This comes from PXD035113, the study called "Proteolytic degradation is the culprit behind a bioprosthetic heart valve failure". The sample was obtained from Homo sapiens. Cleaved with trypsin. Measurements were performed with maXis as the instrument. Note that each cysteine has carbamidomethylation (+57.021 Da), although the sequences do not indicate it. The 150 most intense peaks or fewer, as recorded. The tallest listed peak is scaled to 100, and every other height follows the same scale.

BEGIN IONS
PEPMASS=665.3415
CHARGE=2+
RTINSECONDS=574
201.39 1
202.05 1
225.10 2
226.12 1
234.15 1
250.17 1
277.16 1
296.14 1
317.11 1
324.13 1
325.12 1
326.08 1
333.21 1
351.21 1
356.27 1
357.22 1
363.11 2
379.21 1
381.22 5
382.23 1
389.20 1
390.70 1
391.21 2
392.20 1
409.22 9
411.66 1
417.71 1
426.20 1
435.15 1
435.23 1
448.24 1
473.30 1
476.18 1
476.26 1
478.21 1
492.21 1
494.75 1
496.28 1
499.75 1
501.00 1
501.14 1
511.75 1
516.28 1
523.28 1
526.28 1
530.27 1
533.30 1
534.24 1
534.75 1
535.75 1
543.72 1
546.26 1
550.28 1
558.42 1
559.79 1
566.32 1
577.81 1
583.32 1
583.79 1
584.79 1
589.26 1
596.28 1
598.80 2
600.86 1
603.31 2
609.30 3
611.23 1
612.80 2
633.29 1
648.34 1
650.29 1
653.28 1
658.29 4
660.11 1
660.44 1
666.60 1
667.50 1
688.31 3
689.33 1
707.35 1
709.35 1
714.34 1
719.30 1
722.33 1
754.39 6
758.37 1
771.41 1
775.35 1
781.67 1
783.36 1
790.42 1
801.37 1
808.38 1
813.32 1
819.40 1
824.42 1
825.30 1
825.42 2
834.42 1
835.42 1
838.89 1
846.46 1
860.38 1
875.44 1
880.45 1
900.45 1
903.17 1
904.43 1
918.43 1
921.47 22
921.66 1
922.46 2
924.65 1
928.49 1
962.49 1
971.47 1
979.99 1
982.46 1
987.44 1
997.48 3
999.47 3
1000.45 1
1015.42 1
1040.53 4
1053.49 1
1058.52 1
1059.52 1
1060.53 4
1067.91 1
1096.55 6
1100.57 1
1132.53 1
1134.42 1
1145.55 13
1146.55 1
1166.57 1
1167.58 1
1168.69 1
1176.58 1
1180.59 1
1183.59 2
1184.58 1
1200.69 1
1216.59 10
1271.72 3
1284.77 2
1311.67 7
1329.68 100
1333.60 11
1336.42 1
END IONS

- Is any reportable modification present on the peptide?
  No, none.

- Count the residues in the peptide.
  Number of residues: 12.

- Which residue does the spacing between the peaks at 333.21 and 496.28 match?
  Gap: 163.07 | Match: tyrosine (Y) | Residue mass: 163.06

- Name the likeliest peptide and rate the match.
  IASHPAEQYVSK
Estimated confidence: 99%

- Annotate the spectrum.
  234.15 (y(2)), 333.21 (y(3)), 381.22 (a(4)), 382.23 (a(4)+i), 391.21 (b(4)-H2O), 409.22 (b(4)), 417.71 (b(8)(2+)), 426.20 (PAEQ internal), 492.21 (AEQY internal), 496.28 (y(4)), 589.26 (PAEQY internal), 824.42 (y(7)), 834.42 (b(8)), 904.43 (y(8)-NH3), 921.47 (y(8)), 922.46 (y(8)+i), 997.48 (b(9)), 1040.53 (y(9)-H2O), 1058.52 (y(9)), 1059.52 (y(9)+i), 1096.55 (b(10)), 1145.55 (y(10)), 1146.55 (y(10)+i), 1183.59 (b(11)), 1216.59 (y(11)), 1329.68 (precursor)